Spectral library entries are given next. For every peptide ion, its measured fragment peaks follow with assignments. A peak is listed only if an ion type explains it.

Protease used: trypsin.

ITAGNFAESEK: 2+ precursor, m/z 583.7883
102.0550 : 17 imm(E)
197.1281 : 29 b2-H2O
215.1385 : 27 b2
363.1879 : 18 y3
474.2163 : 9 y4-H2O
492.2303 : 16 y4
563.2670 : 24 y5
710.3359 : 22 y6
824.3803 : 15 y7
881.4001 : 57 y8
952.4372 : 100 y9
1035.4766 : 10 y10-H2O
1053.4855 : 62 y10
Confidence in the match: 0.99

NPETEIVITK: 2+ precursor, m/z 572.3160
102.0558 : 31 imm(E)
147.1103 : 95 y1
195.0779 : 46 b2-NH3
248.1606 : 85 y2
324.1209 : 24 b3-NH3
361.2438 : 62 y3
460.3171 : 45 y4
702.4405 : 43 y6
803.4885 : 100 y7
914.5105 : 44 y8-H2O
932.5279 : 55 y8
1011.5748 : 38 y9-H2O
1029.5853 : 77 y9
Confidence in the match: 0.99

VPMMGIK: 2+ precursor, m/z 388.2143
104.0527 : 1 imm(M)
147.1125 : 47 y1
169.1334 : 5 a2
197.1283 : 7 b2
201.1077 : 11 PM-CO internal
229.0997 : 8 PM internal
260.1970 : 27 y2
320.1108 : 5 MMG internal
417.1631 : 13 PMMG internal
448.2594 : 18 y4
579.2992 : 33 y5
676.3522 : 100 y6
Confidence in the match: 0.95